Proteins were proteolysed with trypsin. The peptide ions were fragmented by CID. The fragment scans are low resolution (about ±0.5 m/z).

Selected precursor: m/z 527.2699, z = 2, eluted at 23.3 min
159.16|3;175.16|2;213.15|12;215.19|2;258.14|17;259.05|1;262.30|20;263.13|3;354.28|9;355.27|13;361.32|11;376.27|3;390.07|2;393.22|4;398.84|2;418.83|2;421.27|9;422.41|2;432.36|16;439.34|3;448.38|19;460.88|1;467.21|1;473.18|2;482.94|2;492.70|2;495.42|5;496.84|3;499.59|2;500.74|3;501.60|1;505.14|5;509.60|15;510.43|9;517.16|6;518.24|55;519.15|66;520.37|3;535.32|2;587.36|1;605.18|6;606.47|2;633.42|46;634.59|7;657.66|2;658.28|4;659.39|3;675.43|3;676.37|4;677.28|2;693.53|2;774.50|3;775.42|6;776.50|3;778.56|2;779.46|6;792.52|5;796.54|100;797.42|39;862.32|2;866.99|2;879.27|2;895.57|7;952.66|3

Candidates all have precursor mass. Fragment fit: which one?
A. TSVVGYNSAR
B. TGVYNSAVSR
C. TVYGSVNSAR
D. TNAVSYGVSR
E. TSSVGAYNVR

B
A count of matched b and y ions gives 3 for A, 18 for B, 5 for C, 8 for D and 6 for E.

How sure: 0.99
Marked peaks: 159.16: b2; 175.16: y1; 258.14: b3; 262.30: y2; 361.32: y3; 393.22: a4; 398.84: y7 2+; 421.27: b4; 422.41: b4 M+1; 432.36: y4; 448.38: y8 2+; 518.24: precursor-H2O 2+; 535.32: b5; 633.42: y6; 634.59: y6 M+1; 675.43: b7-H2O; 676.37: b7-NH3; 677.28: b7-NH3 M+1; 693.53: b7; 774.50: b8-H2O; 775.42: b8-NH3; 776.50: b8-NH3 M+1; 778.56: y7-H2O; 779.46: y7-NH3; 792.52: b8; 796.54: y7; 797.42: y7 M+1; 895.57: y8; 952.66: y9